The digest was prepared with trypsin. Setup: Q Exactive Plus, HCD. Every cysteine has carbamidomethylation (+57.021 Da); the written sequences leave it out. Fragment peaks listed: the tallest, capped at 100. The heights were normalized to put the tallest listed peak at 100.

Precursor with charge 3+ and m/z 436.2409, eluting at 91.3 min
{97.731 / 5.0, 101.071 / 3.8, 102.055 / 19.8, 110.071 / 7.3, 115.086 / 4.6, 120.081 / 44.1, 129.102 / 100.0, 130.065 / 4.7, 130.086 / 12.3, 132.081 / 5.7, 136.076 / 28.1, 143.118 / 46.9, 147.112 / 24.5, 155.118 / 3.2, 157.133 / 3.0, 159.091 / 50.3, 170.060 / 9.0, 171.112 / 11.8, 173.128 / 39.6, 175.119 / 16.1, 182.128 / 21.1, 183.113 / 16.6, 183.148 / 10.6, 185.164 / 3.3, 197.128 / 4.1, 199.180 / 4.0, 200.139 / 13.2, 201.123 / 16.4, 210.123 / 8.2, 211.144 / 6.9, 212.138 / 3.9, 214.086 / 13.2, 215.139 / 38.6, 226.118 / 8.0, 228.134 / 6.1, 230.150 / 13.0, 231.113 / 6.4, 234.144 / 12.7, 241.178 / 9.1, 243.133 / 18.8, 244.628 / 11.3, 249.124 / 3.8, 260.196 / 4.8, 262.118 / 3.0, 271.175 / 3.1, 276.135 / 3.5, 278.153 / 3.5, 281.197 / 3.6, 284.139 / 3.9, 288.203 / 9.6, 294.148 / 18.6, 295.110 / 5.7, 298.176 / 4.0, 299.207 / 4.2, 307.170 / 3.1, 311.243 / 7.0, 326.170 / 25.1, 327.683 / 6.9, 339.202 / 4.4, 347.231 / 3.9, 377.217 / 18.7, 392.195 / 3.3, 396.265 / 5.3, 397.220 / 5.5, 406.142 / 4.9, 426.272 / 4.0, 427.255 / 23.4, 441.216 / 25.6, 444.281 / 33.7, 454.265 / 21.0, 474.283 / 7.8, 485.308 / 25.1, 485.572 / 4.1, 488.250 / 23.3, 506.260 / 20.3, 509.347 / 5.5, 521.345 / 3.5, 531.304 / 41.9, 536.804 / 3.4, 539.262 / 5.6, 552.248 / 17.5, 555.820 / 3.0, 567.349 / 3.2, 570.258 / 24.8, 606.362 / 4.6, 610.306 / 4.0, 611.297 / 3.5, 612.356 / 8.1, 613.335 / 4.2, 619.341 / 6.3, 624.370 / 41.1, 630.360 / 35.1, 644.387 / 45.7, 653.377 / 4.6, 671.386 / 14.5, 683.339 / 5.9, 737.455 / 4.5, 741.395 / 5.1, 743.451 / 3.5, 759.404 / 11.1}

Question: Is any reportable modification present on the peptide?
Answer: Yes. Modification(s): oxidation on M10.

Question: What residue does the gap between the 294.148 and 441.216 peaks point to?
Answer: Gap 147.068: phenylalanine (F), residue mass 147.068.

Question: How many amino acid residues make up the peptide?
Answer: 11 amino acid residues.

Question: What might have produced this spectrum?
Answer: GLKPLDIEFM(+15.99)K (almost certain)

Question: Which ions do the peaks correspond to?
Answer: 147.112 -> y(1); 294.148 -> y(2); 441.216 -> y(3); 570.258 -> y(4); 683.339 -> y(5); 171.112 -> b(2); 299.207 -> b(3); 509.347 -> b(5); 624.370 -> b(6); 737.455 -> b(7); 129.102 -> y(1)-H2O; 130.086 -> y(1)-NH3; 230.150 -> y(2)-CH4SO; 276.135 -> y(2)-H2O; 377.217 -> y(3)-CH4SO; 506.260 -> y(4)-CH4SO; 552.248 -> y(4)-H2O; 619.341 -> y(5)-CH4SO; 281.197 -> b(3)-H2O; 606.362 -> b(6)-H2O; 143.118 -> a(2); 326.170 -> int(PLD); 454.265 -> int(KPLD); 102.055 -> immonium E; 120.081 -> immonium F

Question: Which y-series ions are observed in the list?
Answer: y1, y2, y3, y4 and y5.

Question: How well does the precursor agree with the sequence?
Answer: By calculation the m/z is 436.2407, which means an error of +0.5 ppm.

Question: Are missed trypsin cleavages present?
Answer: None present.